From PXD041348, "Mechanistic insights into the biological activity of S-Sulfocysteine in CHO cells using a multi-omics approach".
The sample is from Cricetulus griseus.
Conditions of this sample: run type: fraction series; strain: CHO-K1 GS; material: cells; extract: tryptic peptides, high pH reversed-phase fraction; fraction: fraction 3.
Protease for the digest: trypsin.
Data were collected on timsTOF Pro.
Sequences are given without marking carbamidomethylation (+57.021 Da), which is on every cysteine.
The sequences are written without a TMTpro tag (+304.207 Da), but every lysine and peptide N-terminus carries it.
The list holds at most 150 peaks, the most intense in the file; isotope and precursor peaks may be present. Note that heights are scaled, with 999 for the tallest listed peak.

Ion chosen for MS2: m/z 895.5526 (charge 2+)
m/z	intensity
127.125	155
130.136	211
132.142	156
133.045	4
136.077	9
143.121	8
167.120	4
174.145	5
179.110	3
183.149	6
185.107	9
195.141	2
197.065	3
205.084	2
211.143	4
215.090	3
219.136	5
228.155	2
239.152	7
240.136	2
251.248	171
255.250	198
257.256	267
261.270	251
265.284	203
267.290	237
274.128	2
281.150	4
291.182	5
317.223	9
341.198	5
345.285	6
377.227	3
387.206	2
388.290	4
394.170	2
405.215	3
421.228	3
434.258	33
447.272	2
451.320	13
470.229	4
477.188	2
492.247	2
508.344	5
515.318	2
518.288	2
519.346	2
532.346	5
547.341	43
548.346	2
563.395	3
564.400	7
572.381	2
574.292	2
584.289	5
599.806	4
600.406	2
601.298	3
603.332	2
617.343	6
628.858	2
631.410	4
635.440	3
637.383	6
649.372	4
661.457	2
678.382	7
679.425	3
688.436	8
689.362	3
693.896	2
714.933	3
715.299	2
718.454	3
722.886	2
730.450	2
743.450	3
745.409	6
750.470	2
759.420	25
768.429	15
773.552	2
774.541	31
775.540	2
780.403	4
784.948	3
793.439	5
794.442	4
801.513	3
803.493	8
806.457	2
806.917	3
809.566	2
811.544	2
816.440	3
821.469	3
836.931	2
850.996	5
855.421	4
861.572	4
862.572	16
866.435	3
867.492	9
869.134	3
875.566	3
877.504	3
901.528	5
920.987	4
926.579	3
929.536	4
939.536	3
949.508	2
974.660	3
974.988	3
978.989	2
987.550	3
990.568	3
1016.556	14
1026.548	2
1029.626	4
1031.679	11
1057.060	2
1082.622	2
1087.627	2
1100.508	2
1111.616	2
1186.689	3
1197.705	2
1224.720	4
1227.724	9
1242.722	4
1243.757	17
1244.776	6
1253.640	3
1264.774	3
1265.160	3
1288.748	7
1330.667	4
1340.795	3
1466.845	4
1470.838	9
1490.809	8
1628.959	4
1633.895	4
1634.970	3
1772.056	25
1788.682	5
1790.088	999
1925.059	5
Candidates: {"ELPDGLSPLLK": "90%"}
Mods: only the fixed ones
Molecular formula: C70[13C]14H142N14[15N]4O23
Calculated monoisotopic mass: 1789.0846 Da
Share of listed intensity explained: 48%
Backbone bonds with an ion: 8 of 10
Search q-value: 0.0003
Protein match: Cdc42 effector protein 2 (Cdc42ep2, G3IIW1)
Organism: Cricetulus griseus
Observed mass: 1789.091 Da
Residues whose order the peaks leave open: P3-D4, P8-L9
Explained peaks:
* 451.320 = y1
* 564.400 = y2
* 774.541 = y4
* 861.572 = y5
* 974.660 = y6
* 1031.679 = y7
* 1243.757 = y9
* 434.258 = b1
* 547.341 = b2
* 759.420 = b4
* 816.440 = b5
* 1016.556 = b7
* 519.346 = a2
* 1790.088 = prec
* 127.125 = reporter
* 130.136 = reporter
* 132.142 = reporter
* 548.346 = b2 isotope
* 775.540 = y4 isotope
Likely co-fragmented peptide: GAVVGIDLGTTNSCVAVMEGK, charge 3, m/z 896.15; its peaks: y2 508.344, b4 631.410, y3 637.383, b5 688.436, y4 768.429, b6 801.513, y5 867.492, b8 1029.626, b11 1288.748